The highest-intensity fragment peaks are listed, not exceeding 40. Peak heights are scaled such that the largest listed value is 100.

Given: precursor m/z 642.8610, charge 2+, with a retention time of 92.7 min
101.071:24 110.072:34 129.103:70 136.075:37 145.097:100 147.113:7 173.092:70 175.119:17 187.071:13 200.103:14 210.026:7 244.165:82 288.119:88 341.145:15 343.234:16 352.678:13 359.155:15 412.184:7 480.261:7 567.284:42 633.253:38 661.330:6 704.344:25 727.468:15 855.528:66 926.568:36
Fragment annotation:
- y(1), 147.113
- y(2), 244.165
- y(3), 343.234
- y(7), 727.468
- y(9), 855.528
- y(10), 926.568
- b(2), 173.092
- b(3), 288.119
- b(4), 359.155
- y(1)-H2O, 129.103
- b(4)-H2O, 341.145
- b(5)-H2O, 412.184
- a(2), 145.097
- int. AD, 187.071
- int. AAG, 200.103
Candidate peptides:
1. TADAAGATAVIVPK 75%
2. TADAAGATAVLVPK 25%
The sequence fits with Ile and with Leu.
Observed mass: 1283.707 Da

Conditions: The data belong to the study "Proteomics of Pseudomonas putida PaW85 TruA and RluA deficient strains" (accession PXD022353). The sample was obtained from Pseudomonas putida KT2440. The sample was digested using trypsin. Analysis was carried out on LTQ Orbitrap XL.